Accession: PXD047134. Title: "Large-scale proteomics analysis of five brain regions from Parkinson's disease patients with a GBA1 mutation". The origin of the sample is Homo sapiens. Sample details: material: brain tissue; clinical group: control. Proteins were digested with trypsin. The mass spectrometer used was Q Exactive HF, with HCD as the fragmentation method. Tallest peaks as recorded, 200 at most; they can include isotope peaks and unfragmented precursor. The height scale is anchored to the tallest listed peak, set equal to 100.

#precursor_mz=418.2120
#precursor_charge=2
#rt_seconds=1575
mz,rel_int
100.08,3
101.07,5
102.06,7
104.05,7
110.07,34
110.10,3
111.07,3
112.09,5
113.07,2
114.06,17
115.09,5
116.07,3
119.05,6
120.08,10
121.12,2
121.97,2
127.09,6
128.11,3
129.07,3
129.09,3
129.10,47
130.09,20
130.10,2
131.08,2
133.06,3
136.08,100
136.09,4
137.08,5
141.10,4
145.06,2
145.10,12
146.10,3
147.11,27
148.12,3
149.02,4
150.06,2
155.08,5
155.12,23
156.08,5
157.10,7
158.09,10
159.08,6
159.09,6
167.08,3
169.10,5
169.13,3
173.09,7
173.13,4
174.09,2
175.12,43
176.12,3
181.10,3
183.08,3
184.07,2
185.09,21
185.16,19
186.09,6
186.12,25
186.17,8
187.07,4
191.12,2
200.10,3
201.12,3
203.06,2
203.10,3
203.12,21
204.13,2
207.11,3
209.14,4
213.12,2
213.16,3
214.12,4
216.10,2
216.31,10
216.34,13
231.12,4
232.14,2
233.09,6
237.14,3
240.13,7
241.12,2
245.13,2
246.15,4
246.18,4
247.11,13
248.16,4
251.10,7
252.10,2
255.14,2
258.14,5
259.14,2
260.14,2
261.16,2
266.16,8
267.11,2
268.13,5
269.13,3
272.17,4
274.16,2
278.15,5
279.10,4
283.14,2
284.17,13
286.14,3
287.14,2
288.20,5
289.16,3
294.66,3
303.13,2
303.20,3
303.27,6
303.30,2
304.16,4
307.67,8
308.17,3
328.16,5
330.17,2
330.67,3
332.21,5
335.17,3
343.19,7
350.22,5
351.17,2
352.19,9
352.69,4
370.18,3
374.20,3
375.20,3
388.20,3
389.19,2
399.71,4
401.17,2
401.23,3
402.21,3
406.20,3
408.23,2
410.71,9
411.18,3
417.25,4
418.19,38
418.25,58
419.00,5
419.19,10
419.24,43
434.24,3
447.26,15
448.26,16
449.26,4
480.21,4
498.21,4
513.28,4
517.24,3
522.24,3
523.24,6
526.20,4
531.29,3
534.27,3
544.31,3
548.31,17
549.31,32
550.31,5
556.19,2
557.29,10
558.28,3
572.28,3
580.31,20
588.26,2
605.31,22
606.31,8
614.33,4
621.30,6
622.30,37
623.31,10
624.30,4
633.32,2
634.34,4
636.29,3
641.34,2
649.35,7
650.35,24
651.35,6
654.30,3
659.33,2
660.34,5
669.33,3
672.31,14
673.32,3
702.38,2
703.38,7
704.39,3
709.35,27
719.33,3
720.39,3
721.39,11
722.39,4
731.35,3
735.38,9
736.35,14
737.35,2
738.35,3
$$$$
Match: VMAQQMK
ID confidence: 0.90
Alternatives: none in contention
Mods: none; Chemical formula: C34H62N10O10S2; Mass error: +0.3 ppm; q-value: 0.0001; From protein: Inactive phospholipase C-like protein 1 (PLCL1, Q15111); Position in protein: 502-508
Ion assignments:
m/z 147.11: y1
m/z 278.15: y2
m/z 534.27: y4
m/z 605.31: y5
m/z 736.35: y6
m/z 231.12: b2
m/z 558.28: b5
m/z 129.10: y1-18
m/z 130.09: y1-17
m/z 388.20: y3-18
m/z 389.19: y3-17
m/z 517.24: y4-17
m/z 719.33: y6-17
m/z 203.12: a2
m/z 274.16: a3
m/z 101.07: Imm-Q
m/z 104.05: Imm-M
m/z 148.12: y1 iso1
m/z 606.31: y5 iso1
m/z 737.35: y6 iso1
Further peaks fit a co-eluting peptide: HVIYAPSSHNK/3 at m/z 418.22, with b2 237.14, y2 261.16, b3 350.22, b4 513.28, y5 572.28, y6 669.33